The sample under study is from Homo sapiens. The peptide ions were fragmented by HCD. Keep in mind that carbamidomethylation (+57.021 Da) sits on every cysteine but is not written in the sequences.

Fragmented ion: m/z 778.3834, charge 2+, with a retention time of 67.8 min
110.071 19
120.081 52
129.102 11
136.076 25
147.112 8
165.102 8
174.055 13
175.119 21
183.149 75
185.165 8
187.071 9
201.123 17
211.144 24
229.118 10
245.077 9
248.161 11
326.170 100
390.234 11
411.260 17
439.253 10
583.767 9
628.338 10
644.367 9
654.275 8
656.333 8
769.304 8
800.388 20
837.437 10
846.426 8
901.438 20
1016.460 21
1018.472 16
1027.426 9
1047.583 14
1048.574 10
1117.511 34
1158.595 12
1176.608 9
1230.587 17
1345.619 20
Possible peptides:
1) PLDLTDTGSHEAATK: near certain, 99%
Mods: none | Molecular formula: C65H106N18O26 | Monoisotopic mass: 1554.7526 Da | Mass error: -0.2 ppm | Source protein: Dehydrogenase/reductase SDR family member 7 (DHRS7, Q9Y394) | Position in protein: 109-123 | Order not shown by the fragments: P1-L2, G8-S9, H10-E11
Assigned peaks:
110.071 19 imm(H)
120.081 52 unassigned
129.102 11 y1-H2O
136.076 25 unassigned
147.112 8 y1
165.102 8 unassigned
174.055 13 unassigned
175.119 21 unassigned
183.149 75 a2
185.165 8 unassigned
187.071 9 unassigned
201.123 17 int. LD-CO
211.144 24 b2
229.118 10 int. LD
245.077 9 unassigned
248.161 11 y2
326.170 100 b3
390.234 11 y4
411.260 17 a4
439.253 10 b4
583.767 9 b11++
628.338 10 unassigned
644.367 9 unassigned
654.275 8 unassigned
656.333 8 y6
769.304 8 unassigned
800.388 20 y8
837.437 10 unassigned
846.426 8 unassigned
901.438 20 y9
1016.460 21 y10
1018.472 16 unassigned
1027.426 9 unassigned
1047.583 14 unassigned
1048.574 10 unassigned
1117.511 34 y11
1158.595 12 unassigned
1176.608 9 unassigned
1230.587 17 y12
1345.619 20 y13